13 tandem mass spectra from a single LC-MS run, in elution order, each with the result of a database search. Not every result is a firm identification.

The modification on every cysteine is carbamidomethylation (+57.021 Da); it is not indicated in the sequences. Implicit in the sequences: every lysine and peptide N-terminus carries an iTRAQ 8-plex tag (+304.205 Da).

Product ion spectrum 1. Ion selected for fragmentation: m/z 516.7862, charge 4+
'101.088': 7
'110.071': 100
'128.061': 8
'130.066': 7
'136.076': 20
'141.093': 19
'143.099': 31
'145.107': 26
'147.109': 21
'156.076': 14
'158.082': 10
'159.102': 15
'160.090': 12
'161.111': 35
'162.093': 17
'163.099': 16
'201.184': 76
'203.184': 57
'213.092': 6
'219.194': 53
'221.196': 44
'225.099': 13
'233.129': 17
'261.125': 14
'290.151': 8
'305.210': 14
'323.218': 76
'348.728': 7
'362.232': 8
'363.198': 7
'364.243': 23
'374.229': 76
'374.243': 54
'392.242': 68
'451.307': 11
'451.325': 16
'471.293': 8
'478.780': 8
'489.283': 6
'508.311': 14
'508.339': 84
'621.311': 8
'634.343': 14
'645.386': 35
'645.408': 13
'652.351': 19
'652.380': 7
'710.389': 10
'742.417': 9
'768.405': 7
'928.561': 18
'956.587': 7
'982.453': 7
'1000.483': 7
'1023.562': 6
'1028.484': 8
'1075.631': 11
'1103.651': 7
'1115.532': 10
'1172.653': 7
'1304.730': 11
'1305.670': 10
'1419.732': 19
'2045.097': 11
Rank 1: none found

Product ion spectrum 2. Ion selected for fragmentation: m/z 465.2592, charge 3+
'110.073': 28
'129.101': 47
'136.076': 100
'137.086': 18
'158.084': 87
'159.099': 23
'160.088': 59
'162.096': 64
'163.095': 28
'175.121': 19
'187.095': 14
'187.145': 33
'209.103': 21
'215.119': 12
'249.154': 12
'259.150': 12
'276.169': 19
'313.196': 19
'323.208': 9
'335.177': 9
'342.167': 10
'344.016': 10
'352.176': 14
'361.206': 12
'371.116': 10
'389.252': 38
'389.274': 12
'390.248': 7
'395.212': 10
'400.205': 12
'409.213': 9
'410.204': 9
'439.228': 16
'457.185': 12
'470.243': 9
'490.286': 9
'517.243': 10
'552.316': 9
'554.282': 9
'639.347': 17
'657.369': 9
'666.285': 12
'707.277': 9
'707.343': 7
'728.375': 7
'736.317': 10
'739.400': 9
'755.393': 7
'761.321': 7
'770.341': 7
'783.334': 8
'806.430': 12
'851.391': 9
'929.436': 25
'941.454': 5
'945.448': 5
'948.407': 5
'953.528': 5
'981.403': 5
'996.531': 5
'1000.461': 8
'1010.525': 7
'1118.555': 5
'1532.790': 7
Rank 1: unknown

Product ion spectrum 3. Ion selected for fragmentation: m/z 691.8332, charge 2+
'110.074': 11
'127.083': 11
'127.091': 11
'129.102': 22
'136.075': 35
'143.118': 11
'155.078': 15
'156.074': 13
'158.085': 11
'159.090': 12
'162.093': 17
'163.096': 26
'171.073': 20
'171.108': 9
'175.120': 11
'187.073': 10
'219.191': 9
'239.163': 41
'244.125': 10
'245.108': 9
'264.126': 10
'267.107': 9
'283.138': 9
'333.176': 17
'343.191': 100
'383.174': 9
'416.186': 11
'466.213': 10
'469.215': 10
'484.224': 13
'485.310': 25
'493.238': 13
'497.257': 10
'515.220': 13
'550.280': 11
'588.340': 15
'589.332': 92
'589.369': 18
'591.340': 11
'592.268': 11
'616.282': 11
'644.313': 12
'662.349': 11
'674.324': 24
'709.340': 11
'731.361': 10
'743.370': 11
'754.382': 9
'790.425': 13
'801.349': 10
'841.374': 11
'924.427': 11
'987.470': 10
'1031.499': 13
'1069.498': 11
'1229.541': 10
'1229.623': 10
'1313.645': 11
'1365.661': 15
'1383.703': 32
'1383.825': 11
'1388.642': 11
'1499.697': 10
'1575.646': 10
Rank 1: not identified

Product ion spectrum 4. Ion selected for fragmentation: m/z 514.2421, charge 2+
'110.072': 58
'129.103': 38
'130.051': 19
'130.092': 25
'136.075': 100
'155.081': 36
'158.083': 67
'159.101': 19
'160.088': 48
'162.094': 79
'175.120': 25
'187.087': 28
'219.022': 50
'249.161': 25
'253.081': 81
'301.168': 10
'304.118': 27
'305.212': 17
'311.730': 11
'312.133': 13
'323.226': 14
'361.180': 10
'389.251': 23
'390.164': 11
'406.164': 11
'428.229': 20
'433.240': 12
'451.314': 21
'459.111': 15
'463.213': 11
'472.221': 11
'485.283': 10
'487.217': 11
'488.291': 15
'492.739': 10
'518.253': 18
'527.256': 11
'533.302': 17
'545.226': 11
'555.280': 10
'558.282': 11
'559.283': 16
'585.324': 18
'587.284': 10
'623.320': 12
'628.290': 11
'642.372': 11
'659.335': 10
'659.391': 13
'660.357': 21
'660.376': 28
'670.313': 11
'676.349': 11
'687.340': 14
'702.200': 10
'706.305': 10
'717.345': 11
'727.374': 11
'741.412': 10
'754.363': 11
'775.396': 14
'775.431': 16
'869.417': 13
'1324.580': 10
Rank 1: no peptide assigned

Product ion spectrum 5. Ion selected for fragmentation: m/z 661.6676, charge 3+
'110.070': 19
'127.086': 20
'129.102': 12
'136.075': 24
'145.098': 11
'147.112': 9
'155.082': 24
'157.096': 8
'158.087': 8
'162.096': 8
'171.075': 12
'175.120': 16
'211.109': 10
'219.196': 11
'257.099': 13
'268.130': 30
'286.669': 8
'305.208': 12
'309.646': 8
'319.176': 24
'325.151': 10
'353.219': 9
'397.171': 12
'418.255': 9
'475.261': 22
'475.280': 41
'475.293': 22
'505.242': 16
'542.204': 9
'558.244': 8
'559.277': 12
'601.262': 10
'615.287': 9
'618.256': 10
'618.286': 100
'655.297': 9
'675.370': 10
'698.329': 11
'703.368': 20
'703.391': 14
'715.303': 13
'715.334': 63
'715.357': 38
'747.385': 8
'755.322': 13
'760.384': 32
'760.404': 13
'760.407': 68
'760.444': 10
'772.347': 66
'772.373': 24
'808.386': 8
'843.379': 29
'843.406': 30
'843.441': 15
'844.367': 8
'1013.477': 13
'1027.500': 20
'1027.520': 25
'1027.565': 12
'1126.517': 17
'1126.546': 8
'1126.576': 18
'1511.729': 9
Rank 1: unknown

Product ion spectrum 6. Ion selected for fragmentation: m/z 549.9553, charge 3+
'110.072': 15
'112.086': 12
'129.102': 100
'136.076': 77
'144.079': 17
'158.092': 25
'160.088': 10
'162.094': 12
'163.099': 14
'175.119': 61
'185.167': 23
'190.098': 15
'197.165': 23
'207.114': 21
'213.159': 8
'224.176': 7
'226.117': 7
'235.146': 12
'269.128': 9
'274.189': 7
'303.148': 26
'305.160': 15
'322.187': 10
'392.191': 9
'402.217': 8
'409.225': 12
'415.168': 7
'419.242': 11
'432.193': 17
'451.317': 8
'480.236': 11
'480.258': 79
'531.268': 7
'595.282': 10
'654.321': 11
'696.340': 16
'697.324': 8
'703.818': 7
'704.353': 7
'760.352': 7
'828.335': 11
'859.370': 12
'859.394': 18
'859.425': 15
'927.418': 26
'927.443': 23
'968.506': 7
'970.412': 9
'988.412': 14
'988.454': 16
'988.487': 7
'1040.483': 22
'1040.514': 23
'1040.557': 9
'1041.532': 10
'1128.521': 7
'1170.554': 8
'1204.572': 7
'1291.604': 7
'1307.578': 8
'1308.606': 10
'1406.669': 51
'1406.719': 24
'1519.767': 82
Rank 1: ELLVFM[Oxidation]DSAFR
Estimated confidence: 35%
Assignments: 112.086 R-NH3 immonium; 158.092 y1-NH3; 175.119 y1; 305.160 y2-NH3; 322.187 y2; 480.258 y4; 595.282 y5; 988.454 y8

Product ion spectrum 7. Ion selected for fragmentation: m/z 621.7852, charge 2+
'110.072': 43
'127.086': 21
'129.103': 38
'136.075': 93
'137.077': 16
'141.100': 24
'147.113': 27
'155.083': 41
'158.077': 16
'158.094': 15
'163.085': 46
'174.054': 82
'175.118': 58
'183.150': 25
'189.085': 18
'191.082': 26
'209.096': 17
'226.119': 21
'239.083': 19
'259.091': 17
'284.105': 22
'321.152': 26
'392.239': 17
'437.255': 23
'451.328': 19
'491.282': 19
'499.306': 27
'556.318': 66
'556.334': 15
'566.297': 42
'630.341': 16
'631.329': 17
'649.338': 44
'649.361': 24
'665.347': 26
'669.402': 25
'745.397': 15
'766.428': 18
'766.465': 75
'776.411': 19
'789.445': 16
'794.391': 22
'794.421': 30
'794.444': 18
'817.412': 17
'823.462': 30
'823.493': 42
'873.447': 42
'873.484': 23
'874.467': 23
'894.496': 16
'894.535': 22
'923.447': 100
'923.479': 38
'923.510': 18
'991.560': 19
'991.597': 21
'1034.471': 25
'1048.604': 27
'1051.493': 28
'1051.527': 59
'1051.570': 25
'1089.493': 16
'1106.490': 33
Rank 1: no peptide assigned

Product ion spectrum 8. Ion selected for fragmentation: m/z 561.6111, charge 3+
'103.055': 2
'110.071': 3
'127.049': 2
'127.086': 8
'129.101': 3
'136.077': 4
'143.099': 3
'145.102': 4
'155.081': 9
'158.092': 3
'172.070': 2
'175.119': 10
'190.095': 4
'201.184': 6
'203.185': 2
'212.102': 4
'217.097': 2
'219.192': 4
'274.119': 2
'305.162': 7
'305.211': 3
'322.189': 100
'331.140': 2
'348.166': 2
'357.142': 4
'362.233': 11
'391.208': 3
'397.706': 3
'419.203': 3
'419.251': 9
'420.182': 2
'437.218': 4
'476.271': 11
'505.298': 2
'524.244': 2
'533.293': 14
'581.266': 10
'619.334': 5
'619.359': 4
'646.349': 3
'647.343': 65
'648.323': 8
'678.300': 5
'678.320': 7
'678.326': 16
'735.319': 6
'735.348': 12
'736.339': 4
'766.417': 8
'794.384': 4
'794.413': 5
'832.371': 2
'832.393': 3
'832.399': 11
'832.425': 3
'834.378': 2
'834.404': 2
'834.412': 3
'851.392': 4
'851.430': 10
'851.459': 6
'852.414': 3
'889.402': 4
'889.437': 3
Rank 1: no peptide assigned

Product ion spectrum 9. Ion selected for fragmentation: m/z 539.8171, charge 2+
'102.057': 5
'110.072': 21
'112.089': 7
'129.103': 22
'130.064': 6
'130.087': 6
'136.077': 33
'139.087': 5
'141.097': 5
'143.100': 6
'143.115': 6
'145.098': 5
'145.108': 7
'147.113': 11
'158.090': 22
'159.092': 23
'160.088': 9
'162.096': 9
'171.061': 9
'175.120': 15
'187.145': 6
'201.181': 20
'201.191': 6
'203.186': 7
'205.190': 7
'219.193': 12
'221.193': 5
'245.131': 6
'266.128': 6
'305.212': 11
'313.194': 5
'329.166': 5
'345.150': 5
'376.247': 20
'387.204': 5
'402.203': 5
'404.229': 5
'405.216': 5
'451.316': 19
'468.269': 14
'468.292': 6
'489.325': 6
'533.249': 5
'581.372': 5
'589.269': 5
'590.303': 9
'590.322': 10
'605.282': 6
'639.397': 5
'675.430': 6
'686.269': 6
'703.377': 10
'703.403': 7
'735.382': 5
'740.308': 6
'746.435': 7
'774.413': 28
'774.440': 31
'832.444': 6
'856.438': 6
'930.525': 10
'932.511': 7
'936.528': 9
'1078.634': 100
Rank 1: ALWAASR
Estimated confidence: 50%
Assignments: 158.090 y1-NH3; 159.092 W immonium; 175.120 y1; 305.212 cleaved tag; 376.247 b1; 387.204 y4-NH3; 404.229 y4; 489.325 b2; 590.303 y5; 703.377 y6; 746.435 b4

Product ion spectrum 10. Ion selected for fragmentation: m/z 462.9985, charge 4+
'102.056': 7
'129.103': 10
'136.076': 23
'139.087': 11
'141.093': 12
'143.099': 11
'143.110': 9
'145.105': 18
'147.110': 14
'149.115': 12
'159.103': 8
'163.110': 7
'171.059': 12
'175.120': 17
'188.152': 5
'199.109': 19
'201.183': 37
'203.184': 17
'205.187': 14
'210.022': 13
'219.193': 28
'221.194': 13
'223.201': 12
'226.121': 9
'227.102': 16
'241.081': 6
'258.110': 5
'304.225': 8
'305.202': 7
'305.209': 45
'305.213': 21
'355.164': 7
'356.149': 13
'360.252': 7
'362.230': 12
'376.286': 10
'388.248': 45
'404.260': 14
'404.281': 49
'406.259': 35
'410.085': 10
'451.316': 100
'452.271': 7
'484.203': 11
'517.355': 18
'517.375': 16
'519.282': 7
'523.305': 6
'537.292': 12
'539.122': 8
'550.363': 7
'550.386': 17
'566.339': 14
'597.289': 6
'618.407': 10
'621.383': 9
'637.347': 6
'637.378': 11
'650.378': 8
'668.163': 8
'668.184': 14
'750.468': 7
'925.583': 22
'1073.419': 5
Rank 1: unidentified

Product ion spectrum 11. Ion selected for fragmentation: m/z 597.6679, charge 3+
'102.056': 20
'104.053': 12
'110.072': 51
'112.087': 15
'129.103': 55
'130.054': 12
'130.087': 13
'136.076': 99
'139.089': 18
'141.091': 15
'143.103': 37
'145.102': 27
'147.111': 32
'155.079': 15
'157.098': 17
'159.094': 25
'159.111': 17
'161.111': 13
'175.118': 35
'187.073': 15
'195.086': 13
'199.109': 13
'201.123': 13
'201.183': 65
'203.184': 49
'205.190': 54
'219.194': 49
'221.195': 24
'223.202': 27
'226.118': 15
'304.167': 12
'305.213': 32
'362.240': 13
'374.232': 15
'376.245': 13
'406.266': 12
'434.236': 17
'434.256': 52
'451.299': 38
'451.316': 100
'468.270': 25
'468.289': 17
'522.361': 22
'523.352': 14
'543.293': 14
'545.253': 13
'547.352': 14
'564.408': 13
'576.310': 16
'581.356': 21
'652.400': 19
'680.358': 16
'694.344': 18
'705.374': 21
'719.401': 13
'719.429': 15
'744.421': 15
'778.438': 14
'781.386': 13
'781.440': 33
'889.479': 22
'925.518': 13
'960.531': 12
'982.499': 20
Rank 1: no peptide assigned

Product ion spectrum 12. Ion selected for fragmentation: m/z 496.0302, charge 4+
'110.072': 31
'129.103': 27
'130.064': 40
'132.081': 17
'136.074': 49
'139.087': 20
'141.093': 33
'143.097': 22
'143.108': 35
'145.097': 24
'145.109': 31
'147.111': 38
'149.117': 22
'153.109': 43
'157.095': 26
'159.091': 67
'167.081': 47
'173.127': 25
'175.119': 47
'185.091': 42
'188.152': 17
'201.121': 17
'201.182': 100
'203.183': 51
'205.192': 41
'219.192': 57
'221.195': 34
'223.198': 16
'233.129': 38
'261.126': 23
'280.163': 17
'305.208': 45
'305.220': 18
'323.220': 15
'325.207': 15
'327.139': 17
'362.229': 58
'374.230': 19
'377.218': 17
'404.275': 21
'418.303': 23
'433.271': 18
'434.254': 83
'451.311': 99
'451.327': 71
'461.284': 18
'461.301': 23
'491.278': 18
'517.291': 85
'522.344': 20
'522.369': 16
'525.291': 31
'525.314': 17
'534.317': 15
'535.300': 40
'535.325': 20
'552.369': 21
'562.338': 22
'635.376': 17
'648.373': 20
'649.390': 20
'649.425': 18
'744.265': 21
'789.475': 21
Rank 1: unidentified

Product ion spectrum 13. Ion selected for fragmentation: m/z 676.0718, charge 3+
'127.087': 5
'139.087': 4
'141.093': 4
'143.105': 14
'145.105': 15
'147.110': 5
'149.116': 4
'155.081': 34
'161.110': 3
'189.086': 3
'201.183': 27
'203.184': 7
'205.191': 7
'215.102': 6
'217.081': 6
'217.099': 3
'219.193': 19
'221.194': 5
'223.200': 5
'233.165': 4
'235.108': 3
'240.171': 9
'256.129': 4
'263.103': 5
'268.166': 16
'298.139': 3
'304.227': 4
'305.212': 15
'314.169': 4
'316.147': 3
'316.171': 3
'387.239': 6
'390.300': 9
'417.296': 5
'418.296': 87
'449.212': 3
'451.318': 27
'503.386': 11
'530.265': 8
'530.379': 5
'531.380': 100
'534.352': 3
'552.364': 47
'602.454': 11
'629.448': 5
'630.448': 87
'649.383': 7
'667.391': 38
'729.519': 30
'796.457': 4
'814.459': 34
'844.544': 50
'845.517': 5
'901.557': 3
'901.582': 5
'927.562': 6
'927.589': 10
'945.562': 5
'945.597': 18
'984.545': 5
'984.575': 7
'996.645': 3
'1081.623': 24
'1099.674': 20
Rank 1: no peptide assigned

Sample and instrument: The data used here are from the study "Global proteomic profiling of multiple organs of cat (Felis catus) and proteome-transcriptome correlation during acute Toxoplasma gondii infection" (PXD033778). The sample was prepared from Felis catus. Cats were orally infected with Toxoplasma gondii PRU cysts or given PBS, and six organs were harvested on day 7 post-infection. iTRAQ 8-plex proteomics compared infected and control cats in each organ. Experimental condition: time: 7 days post-infection. enzyme=trypsin. Acquired on TripleTOF 5600.